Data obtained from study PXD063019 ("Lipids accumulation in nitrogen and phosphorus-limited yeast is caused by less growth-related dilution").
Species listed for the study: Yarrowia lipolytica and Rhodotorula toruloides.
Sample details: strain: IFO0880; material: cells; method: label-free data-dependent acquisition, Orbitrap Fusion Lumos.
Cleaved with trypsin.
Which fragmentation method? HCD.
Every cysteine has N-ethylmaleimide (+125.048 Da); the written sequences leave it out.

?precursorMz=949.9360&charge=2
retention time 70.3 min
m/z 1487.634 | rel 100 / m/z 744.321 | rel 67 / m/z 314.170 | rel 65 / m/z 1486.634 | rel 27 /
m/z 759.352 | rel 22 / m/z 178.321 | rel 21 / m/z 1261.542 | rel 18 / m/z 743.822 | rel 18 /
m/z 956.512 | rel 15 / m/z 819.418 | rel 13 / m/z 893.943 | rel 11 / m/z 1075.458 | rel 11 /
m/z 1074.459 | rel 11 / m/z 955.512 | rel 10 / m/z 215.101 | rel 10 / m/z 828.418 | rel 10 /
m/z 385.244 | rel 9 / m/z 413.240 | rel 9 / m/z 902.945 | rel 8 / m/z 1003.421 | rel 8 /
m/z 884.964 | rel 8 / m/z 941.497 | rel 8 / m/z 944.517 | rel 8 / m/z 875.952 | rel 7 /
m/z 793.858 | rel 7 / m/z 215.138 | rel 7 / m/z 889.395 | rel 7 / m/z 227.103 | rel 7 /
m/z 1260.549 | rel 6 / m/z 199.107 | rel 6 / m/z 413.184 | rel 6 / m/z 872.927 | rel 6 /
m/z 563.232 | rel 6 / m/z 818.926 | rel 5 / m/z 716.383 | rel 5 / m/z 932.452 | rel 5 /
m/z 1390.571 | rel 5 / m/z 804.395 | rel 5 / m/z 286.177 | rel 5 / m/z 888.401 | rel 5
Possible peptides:
1) VDVVPEWADEPVDDEGK: near certain, 99%
Calculated mass: 1897.8582 Da; Precursor mass error: -0.4 ppm; Observed mass: 1897.857 Da
Peak annotations: 215.101 b2 | 286.177 a3 | 314.170 b3 | 385.244 a4 | 413.184 int PEW | 413.240 b4 | 563.232 y5 | 743.822 y13^2+ | 759.352 y7 | 888.401 y8 | 1003.421 y9 | 1074.459 y10 | 1075.458 y10 isotope | 1260.549 y11 | 1486.634 y13